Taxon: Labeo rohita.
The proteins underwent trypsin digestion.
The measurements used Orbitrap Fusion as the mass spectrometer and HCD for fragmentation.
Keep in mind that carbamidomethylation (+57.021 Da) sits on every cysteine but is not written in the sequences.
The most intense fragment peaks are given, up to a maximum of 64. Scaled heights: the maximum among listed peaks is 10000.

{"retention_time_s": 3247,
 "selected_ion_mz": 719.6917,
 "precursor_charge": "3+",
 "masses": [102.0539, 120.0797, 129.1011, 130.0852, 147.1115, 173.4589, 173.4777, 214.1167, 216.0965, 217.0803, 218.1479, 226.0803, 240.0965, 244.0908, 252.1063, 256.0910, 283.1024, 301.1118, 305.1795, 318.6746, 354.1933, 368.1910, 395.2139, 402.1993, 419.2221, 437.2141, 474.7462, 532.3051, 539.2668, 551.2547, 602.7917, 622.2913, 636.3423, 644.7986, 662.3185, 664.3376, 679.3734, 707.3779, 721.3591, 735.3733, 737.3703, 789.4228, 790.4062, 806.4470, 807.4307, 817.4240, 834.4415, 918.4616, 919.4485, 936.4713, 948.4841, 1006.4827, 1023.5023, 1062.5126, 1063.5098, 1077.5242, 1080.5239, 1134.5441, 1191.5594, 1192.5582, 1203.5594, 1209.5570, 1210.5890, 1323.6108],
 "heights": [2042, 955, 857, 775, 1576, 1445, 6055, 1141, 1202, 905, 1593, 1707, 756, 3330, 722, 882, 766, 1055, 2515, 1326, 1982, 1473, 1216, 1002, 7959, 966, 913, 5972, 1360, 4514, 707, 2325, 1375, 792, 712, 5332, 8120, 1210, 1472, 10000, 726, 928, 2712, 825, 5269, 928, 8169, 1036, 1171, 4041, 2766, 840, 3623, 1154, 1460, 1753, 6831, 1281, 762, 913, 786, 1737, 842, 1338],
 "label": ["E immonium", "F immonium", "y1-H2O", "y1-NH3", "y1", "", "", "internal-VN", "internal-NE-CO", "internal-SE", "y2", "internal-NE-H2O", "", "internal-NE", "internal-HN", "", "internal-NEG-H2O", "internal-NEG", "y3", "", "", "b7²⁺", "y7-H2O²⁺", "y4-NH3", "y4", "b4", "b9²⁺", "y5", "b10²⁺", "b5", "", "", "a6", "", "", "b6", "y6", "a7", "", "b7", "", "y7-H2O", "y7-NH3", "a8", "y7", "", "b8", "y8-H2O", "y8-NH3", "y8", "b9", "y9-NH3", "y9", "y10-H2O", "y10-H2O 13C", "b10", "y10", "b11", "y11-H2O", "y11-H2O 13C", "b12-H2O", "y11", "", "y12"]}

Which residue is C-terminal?
K = lysine.

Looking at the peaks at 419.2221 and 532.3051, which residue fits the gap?
Peak-to-peak difference 113.0830; matches leucine or isoleucine (L/I), residue mass 113.0841.

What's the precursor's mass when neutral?
Using (m/z − 1.00728) × 3, the mass is 2156.053 Da.

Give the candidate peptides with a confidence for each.
LGEHNIAVNEGSEQFINSAK
Certainty: 0.99